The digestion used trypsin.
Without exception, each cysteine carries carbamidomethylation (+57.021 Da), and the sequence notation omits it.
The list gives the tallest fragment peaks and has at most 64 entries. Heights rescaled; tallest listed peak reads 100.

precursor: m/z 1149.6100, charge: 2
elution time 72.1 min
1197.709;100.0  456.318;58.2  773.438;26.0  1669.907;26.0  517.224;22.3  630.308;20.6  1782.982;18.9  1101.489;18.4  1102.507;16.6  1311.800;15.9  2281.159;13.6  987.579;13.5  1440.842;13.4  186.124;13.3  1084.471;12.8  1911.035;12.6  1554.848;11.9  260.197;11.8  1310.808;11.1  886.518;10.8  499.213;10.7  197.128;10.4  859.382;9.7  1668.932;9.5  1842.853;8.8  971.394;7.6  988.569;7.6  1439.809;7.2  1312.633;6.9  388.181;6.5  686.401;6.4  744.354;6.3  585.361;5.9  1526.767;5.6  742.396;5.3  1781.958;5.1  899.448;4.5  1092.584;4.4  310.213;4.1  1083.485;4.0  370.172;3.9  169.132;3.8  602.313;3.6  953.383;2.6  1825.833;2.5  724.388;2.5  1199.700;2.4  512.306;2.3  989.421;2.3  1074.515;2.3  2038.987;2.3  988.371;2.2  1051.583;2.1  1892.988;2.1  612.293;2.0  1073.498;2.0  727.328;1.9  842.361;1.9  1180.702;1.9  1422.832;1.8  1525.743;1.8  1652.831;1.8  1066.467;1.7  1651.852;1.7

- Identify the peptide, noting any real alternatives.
  DSGKELNDELPITLSTEPVIK - near certain

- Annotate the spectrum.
  y2+ at 260.197 | y4+ at 456.318 | y5+ at 585.361 | y6+ at 686.401 | y7+ at 773.438 | y8+ at 886.518 | y9+ at 987.579 | y11+ at 1197.709 | y12+ at 1310.808 | y13+ at 1439.809 | y14+ at 1554.848 | y15+ at 1668.932 | y16+ at 1781.958 | y17+ at 1911.035 | b4+ at 388.181 | b5+ at 517.224 | b6+ at 630.308 | b7+ at 744.354 | b8+ at 859.382 | b10+ at 1101.489 | b19+ at 2038.987 | y11-NH3+ at 1180.702 | y13-NH3+ at 1422.832 | y15-NH3+ at 1651.852 | y17-H2O+ at 1892.988 | b4-H2O+ at 370.172 | b5-H2O+ at 499.213 | b6-H2O+ at 612.293 | b7-NH3+ at 727.328 | b8-NH3+ at 842.361 | b9-NH3+ at 971.394 | b10-H2O+ at 1083.485 | b10-NH3+ at 1084.471 | a6+ at 602.313 | internal-PV-CO at 169.132 | internal-GK at 186.124 | internal-PV at 197.128 | internal-PVI at 310.213 | internal-PITLS at 512.306 | y12+ isotope at 1311.800

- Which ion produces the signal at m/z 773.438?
  m/z 773.438: y7+, the last 7 residues (STEPVIK), charge 1+.

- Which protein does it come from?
  Uncharacterized protein (SMACR_08204, A0A8S8ZES2), residues 336 to 356.